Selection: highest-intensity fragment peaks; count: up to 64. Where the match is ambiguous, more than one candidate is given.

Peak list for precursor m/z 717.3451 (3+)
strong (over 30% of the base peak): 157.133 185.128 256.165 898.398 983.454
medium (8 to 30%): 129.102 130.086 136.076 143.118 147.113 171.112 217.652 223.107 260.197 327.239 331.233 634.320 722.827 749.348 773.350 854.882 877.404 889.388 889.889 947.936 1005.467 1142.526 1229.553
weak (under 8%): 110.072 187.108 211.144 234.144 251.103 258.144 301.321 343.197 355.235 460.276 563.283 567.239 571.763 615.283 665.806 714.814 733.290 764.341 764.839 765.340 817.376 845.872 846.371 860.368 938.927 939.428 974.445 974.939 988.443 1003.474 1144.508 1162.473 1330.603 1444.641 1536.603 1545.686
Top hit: ALAVSYTNTSHQQDACEALK
Chance of being right: 0.99
Modifications: none; Calculated mass: 2149.0110 Da; Precursor mass error: +1.2 ppm; Explained intensity: 92%; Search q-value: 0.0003; From protein: PEX5-related protein (Pex5l, Q8C437); Location: 340-359; Taxon: Mus musculus; Measured neutral mass: 2149.013 Da
Peak assignments: 185.128: b2; 157.133: a2; 256.165: b3; 898.398: y16++; 983.454: y18++; 143.118: internal-AV-CO; 147.113: y1; 773.350: y14++; 854.882: y15++; 947.936: y17++; 129.102: y1-H2O; 260.197: y2; 889.889: y16-NH3++; 171.112: internal-AV; 331.233: y3; 130.086: y1-NH3; 1005.467: y9; 634.320: y6; 722.827: y13++; 1142.526: y10; 327.239: a4; 136.076: immonium Y; 1229.553: y11; 889.388: y16-H2O++; 223.107: internal-SY-CO; 877.404: y8; 749.348: y7; 846.371: y15-NH3++; 571.763: y10++; 258.144: internal-AVS; 665.806: y12++; 110.072: immonium H; 974.939: y18-NH3++; 765.340: y14-NH3++ isotope; 355.235: b4; 939.428: y17-NH3++; 845.872: b16++; 764.839: y14-NH3++; 1330.603: y12; 563.283: y5; 251.103: internal-SY; 460.276: y4; 187.108: internal-VS; 988.443: y9-NH3; 764.341: y14-H2O++; 974.445: y18-H2O++; 1545.686: y14; 1444.641: y13; 615.283: y11++; 938.927: y17-H2O++

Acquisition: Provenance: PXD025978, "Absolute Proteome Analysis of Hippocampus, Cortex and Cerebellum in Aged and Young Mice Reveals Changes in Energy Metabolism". Species sampled: Mus musculus. Conditions of this sample: strain: C57BL/10J; extract: SDS lysate, MED FASP LysC and trypsin digest. The protease used was trypsin. Run on Q Exactive HF, fragmented with HCD.